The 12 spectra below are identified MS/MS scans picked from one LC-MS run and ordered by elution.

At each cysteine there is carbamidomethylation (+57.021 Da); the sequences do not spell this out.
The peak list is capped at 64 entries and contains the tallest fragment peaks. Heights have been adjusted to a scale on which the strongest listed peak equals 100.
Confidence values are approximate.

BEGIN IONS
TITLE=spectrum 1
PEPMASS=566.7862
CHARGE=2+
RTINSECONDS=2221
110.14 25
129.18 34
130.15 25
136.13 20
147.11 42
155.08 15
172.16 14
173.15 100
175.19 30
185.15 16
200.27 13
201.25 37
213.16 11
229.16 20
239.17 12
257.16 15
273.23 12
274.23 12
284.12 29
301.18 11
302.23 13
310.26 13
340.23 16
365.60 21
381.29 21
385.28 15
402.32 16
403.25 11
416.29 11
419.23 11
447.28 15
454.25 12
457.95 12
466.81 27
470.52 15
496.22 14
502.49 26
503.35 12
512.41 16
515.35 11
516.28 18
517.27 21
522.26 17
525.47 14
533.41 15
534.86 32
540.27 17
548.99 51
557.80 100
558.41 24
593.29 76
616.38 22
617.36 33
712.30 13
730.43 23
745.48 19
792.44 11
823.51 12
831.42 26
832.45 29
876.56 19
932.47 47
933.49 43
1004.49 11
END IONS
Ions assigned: 147.11 y1; 310.26 y2; 381.29 y3; 496.22 y4; 593.29 y5; 730.43 y6; 831.42 y7; 416.29 y7++; 932.47 y8; 466.81 y8++; 201.25 b2; 302.23 b3; 403.25 b4; 540.27 b5; 823.51 b8; 129.18 y1-H2O; 284.12 b3-H2O; 385.28 b4-H2O; 522.26 b5-H2O; 173.15 a2; 274.23 a3; 557.80 prec-H2O++; 110.14 imm H; 136.13 imm Y
Best hit: SLTTHPDAYK (prob. 99%)

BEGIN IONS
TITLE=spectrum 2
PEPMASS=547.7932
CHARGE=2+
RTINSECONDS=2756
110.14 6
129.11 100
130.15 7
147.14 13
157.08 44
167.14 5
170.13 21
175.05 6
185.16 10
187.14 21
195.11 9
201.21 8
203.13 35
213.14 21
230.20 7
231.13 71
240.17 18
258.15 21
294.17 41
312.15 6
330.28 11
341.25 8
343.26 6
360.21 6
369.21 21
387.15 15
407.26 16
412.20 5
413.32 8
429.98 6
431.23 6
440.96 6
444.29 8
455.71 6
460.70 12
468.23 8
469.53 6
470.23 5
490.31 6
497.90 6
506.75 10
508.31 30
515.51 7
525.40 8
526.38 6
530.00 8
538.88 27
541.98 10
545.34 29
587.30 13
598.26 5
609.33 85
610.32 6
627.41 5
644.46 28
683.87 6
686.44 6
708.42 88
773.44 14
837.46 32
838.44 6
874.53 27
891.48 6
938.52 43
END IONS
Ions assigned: 147.14 y1; 294.17 y2; 407.26 y3; 508.31 y4; 609.33 y5; 708.42 y6; 837.46 y7; 938.52 y8; 157.08 b2; 258.15 b3; 387.15 b4; 587.30 b6; 490.31 y4-H2O; 240.17 b3-H2O; 369.21 b4-H2O; 468.23 b5-H2O; 129.11 a2; 230.20 a3; 773.44 a8; 538.88 prec-H2O++; 610.32 y5 isotope; 838.44 y7 isotope
Best hit: GVTEVTTIM[+15.9949]K (prob. 99%)

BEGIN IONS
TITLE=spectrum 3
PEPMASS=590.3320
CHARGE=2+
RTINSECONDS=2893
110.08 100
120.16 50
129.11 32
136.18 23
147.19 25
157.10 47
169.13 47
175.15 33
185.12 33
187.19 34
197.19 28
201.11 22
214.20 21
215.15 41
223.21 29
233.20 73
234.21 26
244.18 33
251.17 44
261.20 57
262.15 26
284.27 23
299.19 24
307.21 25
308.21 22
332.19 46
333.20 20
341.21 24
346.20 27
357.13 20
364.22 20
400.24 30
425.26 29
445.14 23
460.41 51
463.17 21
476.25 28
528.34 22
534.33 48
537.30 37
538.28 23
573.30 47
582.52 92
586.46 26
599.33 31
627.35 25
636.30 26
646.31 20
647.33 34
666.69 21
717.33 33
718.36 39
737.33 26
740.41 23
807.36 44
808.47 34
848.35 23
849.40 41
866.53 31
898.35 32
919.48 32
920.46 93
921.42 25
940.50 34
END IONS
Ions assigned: 147.19 y1; 646.31 y5; 717.33 y6; 848.35 y7; 919.48 y8; 460.41 y8++; 261.20 b2; 332.19 b3; 463.17 b4; 534.33 b5; 129.11 y1-H2O; 528.34 y4-NH3; 445.14 b4-H2O; 233.20 a2; 120.16 imm F
Best hit: LFAMATELRK (prob. 99%)

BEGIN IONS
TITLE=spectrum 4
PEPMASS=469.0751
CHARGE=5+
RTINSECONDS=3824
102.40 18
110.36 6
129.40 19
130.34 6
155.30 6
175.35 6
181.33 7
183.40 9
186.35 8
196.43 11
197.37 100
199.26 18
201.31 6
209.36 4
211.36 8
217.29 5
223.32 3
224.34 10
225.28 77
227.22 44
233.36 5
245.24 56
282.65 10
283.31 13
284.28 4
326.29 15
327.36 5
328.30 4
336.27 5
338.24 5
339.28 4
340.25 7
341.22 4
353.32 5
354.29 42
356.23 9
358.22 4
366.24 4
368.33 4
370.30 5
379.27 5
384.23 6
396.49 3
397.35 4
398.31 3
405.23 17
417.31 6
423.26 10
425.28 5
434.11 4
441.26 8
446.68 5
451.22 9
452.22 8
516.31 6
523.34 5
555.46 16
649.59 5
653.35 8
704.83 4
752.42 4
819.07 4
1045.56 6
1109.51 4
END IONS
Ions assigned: 417.31 y3; 516.31 y4; 653.35 y5; 752.42 y6; 1109.51 y9; 555.46 y9++; 704.83 y12++; 819.07 y14++; 211.36 b2; 353.32 b7++; 379.27 b4-NH3
Best hit: LPGKPLVDINGKPM[+15.9949]IVHVLER (prob. 90%)

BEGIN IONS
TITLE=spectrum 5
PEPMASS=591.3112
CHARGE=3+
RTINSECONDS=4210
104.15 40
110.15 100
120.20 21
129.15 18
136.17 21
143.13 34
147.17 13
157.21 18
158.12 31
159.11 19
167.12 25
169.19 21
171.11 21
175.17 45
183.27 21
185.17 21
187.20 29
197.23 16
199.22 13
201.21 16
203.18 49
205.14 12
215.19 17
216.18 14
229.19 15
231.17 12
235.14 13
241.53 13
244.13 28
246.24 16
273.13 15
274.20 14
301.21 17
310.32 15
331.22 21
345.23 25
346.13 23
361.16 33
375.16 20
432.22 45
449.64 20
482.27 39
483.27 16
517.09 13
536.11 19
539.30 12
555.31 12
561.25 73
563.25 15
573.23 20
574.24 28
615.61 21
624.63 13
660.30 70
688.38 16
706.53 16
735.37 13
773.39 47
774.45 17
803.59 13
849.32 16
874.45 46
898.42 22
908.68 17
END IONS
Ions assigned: 175.17 y1; 361.16 y3; 432.22 y4; 561.25 y5; 660.30 y6; 773.39 y7; 874.45 y8; 171.11 b2; 898.42 b9; 449.64 b9++; 706.53 b14++; 735.37 b15++; 158.12 y1-NH3; 143.13 a2; 244.13 a3; 774.45 y7 isotope
Best hit: GLTNDALNVTLVEAGER (prob. 99%)

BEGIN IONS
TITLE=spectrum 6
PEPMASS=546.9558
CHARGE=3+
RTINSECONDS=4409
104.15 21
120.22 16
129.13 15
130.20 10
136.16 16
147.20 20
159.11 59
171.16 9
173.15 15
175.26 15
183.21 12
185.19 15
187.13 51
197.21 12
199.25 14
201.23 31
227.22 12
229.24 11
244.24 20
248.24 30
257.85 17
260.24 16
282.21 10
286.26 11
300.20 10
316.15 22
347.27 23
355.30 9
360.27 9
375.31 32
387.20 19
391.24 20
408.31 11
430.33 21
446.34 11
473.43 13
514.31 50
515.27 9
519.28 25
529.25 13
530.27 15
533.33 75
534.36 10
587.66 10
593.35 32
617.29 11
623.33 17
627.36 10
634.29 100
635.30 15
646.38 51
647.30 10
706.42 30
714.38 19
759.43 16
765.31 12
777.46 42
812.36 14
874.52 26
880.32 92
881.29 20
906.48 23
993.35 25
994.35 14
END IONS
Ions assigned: 147.20 y1; 248.24 y2; 347.27 y3; 446.34 y4; 533.33 y5; 646.38 y6; 759.43 y7; 874.52 y8; 244.24 b2; 391.24 b3; 519.28 b4; 260.24 b4++; 634.29 b5; 765.31 b6; 880.32 b7; 993.35 b8; 617.29 b5-NH3; 129.13 a1 or y1-H2O; 104.15 imm M; 120.22 imm F; 534.36 y5 isotope; 635.30 b5 isotope; 647.30 y6 isotope; 881.29 b7 isotope; 994.35 b8 isotope
Best hit: RSFQDMDLISVVTK (prob. 99%)

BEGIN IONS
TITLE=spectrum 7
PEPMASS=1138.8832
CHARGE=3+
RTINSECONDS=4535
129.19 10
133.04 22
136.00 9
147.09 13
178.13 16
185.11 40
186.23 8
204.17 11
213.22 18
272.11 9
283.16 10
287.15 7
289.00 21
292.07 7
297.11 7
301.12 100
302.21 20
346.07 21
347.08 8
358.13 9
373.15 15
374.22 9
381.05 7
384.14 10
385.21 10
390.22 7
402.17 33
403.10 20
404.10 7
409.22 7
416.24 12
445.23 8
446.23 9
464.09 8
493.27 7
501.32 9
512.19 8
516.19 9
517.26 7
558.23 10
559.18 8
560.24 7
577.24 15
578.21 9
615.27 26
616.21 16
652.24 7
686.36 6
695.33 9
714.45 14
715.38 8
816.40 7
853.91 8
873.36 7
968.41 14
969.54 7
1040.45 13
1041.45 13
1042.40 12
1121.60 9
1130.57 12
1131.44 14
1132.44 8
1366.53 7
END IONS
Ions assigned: 147.09 y1; 204.17 y2; 301.12 y3; 402.17 y4; 501.32 y5; 615.27 y7; 714.45 y8; 213.22 b2; 373.15 b3; 968.41 b18++; 283.16 y3-H2O; 384.14 y4-H2O; 1366.53 b13-NH3; 185.11 a2; 558.23 b5 or y6; 136.00 imm Y; 715.38 y8 isotope
Best hit: VICQGFTGSQGTFHSEQAIAYGTQMVGGVTPGK with an M+1 precursor (prob. 90%)

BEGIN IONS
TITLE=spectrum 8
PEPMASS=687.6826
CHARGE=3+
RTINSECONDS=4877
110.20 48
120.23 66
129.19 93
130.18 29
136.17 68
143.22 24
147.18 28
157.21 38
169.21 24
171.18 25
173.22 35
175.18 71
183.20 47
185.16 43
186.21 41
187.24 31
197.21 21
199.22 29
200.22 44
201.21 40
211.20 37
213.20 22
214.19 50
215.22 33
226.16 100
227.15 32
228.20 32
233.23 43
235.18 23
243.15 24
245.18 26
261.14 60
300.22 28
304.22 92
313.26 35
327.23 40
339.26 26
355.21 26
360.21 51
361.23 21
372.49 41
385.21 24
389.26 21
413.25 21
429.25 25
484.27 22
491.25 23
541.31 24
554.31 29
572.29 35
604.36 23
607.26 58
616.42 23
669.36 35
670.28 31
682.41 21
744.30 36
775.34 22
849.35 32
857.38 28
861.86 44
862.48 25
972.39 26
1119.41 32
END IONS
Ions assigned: 175.18 y1; 304.22 y2; 607.26 y5; 744.30 y6; 857.38 y7; 429.25 y7++; 972.39 y8; 1119.41 y9; 682.41 y11++; 861.86 y14++; 211.20 b2; 339.26 b3; 300.22 b5++; 183.20 a2; 110.20 imm H; 120.23 imm F; 136.17 imm Y
Best hit: LPKPYVMLFDLHGMDER (prob. 99%)

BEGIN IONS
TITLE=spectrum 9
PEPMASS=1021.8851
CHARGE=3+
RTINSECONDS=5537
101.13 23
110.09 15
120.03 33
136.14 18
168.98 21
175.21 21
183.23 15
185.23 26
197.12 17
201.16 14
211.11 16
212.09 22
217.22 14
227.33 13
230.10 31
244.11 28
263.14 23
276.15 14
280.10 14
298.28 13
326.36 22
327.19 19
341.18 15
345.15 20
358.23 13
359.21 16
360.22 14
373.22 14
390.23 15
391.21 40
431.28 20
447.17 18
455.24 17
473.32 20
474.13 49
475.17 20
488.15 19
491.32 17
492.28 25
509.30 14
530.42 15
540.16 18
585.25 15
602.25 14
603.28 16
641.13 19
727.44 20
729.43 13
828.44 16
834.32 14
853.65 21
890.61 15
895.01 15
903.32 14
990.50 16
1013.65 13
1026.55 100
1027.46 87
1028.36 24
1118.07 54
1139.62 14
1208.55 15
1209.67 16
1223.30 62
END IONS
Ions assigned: 175.21 y1; 359.21 y3; 727.44 y7; 828.44 y8; 1139.62 y11; 1118.07 y22++; 263.14 b2; 391.21 b3; 492.28 b4; 373.22 b3-H2O; 474.13 b4-H2O; 603.28 b5-NH3; 602.25 b5-H2O or y18+++; 1026.55 b9 or y10; 110.09 imm H; 120.03 imm F; 136.14 imm Y
Best hit: FDQTQPLPVYAVGGQVSHIPTTPALSALR (prob. 90%)

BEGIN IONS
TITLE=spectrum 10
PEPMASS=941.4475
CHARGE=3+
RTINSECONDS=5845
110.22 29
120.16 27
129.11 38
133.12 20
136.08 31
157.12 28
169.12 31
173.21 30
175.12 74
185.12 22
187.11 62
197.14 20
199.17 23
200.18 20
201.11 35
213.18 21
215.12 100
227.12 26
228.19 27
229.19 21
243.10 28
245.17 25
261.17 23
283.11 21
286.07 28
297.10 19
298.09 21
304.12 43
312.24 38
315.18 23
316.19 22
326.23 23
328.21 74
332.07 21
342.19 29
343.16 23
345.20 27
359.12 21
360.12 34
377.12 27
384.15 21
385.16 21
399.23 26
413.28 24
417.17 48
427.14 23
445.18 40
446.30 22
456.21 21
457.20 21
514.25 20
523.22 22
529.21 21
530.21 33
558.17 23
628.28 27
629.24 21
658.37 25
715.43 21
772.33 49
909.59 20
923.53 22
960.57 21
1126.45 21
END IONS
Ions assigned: 175.12 y1; 304.12 y2; 417.17 y3; 530.21 y4; 658.37 y5; 772.33 y6; 201.11 b2; 445.18 b4; 558.17 b5; 286.07 y2-H2O; 399.23 y3-H2O; 298.09 b3-H2O; 427.14 b4-H2O; 173.21 a2
Best hit: LSDEIGSGVDVAICDTGDM[+15.9949]VNQLIER (prob. 90%)

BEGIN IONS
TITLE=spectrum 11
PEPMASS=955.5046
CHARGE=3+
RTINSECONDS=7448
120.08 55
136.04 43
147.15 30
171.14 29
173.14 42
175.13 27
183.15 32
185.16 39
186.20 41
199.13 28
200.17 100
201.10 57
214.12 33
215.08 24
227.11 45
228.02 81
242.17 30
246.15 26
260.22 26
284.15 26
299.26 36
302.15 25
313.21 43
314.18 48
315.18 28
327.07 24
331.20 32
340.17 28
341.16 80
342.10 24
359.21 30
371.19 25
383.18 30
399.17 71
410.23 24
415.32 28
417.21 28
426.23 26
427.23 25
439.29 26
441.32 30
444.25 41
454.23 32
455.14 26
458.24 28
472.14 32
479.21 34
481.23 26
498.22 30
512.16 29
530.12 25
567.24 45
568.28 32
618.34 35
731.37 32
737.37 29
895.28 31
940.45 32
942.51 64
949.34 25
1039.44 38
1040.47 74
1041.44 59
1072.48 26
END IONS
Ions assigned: 147.15 y1; 260.22 y2; 618.34 y6; 731.37 y7; 1072.48 y10; 1040.47 y19++; 246.15 b3; 359.21 b4; 472.14 b5; 949.34 b9; 242.17 y2-H2O; 171.14 b2-H2O; 120.08 imm F; 136.04 imm Y
Best hit: TSGLLGEQYLALNVGFEDPELGTSILK (prob. 90%)

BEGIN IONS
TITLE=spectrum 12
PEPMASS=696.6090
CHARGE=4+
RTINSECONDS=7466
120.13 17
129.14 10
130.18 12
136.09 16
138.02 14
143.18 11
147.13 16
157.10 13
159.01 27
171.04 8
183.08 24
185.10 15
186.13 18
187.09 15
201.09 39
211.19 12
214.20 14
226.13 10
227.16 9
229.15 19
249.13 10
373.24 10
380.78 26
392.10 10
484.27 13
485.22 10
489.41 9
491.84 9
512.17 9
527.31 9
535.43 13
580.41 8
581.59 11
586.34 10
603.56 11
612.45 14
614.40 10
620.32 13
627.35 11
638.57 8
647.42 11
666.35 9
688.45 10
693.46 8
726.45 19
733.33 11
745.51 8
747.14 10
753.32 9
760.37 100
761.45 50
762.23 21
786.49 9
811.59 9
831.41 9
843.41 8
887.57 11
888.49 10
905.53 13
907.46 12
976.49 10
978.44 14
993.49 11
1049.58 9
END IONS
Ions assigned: 147.13 y1; 535.43 y5; 760.37 y7; 907.46 y8; 978.44 y9; 1049.58 y10; 229.15 b2; 612.45 b10++; 726.45 b12++; 811.59 b14++; 129.14 y1-H2O; 512.17 b4-H2O; 201.09 a2; 120.13 imm F; 159.01 imm W; 761.45 y7 isotope
Best hit: EVDWTQLDHVIDAVIAAM[+15.9949]PQFAGIK (prob. 99%)

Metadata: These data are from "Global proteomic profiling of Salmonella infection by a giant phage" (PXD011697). Origin (species): Salmonella phage SPN3US. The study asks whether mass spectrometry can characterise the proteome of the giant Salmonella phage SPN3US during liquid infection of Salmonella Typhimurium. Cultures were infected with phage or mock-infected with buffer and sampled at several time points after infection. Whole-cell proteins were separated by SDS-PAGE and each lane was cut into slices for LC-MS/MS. The protease here was trypsin. Source instrument: Orbitrap Fusion Lumos. MS2 resolution: low (0.5 m/z tolerance).